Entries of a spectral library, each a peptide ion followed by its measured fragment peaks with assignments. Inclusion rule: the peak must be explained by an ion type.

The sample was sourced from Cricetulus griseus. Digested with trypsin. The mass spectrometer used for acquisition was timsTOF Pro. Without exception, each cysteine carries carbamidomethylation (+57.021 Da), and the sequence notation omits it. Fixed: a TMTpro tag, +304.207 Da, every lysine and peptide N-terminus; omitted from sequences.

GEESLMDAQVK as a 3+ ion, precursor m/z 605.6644
1066.506; 14% [b7]
951.469; 8% [b6]
864.520; 6% [y5]
820.440; 39% [b5]
792.443; 21% [a5]
749.478; 11% [y4]
707.352; 100% [b4]
689.344; 45% [b4-H2O]
678.450; 13% [y3]
661.410; 15% [y3-NH3]
620.326; 44% [b3]
550.392; 27% [y2]
491.282; 13% [b2]
463.282; 5% [a2]
451.325; 21% [y1]
Posterior probability: 99%

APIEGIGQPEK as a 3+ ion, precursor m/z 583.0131
942.562; 5% [b7]
845.461; 4% [y5-NH3]
788.440; 4% [y4-NH3]
772.451; 100% [b5]
715.426; 38% [b4]
677.412; 67% [y3]
586.387; 45% [b3]
580.360; 35% [y2]
558.392; 17% [a3]
473.309; 7% [b2]
451.318; 41% [y1]
397.205; 7% [PIEG internal]
376.252; 59% [b1]
348.252; 8% [a1]
Posterior probability: 99%